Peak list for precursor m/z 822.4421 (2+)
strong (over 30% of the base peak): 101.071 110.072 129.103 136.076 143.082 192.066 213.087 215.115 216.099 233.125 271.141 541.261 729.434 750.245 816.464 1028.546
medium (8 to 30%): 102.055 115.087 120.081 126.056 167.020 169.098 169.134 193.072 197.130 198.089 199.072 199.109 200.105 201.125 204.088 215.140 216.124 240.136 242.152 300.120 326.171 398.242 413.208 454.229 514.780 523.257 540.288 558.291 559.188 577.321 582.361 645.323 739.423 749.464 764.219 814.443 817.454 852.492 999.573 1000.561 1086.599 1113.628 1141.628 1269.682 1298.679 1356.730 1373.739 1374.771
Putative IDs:
* AAQPATKALFSPDIQS-[Amidated] (99%)
Mods: amidation on the C-terminus; Molecular formula: C73H118N20O23; Calculated monoisotopic mass: 1642.8679 Da; Precursor error: +1.1 ppm; Cleavages seen: 9 of 15; From protein: Cytochrome b-c1 complex subunit 2, mitochondrial (LOC103510564, A0A3Q0J125); Location: 19-34; Organism: Diaphorina citri; Neutral mass: 1642.870 Da; Order taken from the database: P4-T6, K7-A8, P12-D13, Q15-S16
Annotation: 101.071: imm. Q, 115.087: a2, 120.081: imm. F, 143.082: b2, 215.115: y2-18, 216.099: y2-17, 233.125: y2, 271.141: b3, 300.120: SPD internal, 326.171: PDI internal, 398.242: PATK internal, 413.208: SPDI internal, 454.229: PDIQ internal, 523.257: b6-17, 540.288: b6, 541.261: y5-17, 558.291: y5, 582.361: PATKAL internal, 645.323: y6, 739.423: b8, 852.492: b9, 999.573: b10, 1086.599: b11, 1298.679: b13, 1356.730: y13-17, 1373.739: y13

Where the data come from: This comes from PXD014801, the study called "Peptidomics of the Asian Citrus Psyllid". The specimen is from Diaphorina citri. No protease digestion was performed before the peptides were measured. Acquisition instrument: Orbitrap Fusion Lumos.